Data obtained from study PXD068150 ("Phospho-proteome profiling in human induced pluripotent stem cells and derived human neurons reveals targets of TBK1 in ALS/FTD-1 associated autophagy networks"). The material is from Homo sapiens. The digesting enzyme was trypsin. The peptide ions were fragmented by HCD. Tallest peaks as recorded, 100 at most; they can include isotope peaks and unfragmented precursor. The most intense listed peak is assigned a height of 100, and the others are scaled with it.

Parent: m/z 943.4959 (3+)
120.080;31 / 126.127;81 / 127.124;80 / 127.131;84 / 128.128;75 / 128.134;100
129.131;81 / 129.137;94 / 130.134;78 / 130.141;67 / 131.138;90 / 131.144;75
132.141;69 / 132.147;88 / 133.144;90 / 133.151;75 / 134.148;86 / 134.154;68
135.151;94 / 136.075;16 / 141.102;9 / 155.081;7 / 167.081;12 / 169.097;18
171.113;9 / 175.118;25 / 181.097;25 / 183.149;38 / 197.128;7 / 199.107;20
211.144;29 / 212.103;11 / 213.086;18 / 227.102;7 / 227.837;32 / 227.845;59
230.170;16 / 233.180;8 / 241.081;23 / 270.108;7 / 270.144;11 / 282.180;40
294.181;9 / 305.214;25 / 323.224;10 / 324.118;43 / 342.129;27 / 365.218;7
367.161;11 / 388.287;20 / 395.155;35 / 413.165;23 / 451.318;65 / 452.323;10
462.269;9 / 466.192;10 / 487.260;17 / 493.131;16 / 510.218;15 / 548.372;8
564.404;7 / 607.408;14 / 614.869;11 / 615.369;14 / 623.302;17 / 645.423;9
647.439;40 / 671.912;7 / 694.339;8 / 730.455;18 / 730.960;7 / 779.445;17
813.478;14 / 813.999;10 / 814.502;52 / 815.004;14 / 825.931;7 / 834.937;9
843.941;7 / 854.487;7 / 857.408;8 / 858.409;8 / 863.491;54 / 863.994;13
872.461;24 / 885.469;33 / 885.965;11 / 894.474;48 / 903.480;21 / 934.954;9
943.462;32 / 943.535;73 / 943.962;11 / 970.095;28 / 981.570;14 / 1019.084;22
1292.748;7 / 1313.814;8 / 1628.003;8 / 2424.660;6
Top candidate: [Acetyl]-SET[Phospho]APLAPTIPAPAEK[TMTpro]T[Phospho]PVK[TMTpro] (favoured, 75%) / [Acetyl]-S[Phospho]ETAPLAPTIPAPAEK[TMTpro]T[Phospho]PVK[TMTpro] (outside chance, 25%)
Neutral mass: 2827.466 Da
Annotated peaks (best match): 451.318 (y1) | 647.439 (y3) | 779.445 (y8^2) | 863.491 (y10^2) | 1019.084 (y13^2) | 730.455 (y8-H3PO4^2) | 1628.003 (y10-H3PO4) | 814.502 (y10-H3PO4^2) | 854.487 (y10-H2O^2) | 970.095 (y13-H3PO4^2) | 241.081 (b2-H2O) | 342.129 (b3-H3PO4) | 413.165 (b4-H3PO4) | 493.131 (b4-H2O) | 510.218 (b5-H3PO4) | 623.302 (b6-H3PO4) | 694.339 (b7-H3PO4) | 270.144 (int(APT)) | 282.180 (int(APL)) | 305.214 (intact tag) | 126.127 (reporter ion) | 127.124 (reporter ion) | 127.131 (reporter ion) | 128.128 (reporter ion) | 128.134 (reporter ion) | 129.131 (reporter ion) | 129.137 (reporter ion) | 130.134 (reporter ion) | 130.141 (reporter ion) | 131.138 (reporter ion) | 131.144 (reporter ion) | 132.141 (reporter ion) | 132.147 (reporter ion) | 133.144 (reporter ion) | 133.151 (reporter ion) | 134.148 (reporter ion) | 134.154 (reporter ion) | 135.151 (reporter ion) | 452.323 (y1+i) | 730.960 (y8-H3PO4^2+i) | 815.004 (y10-H3PO4^2+i) | 863.994 (y10^2+i)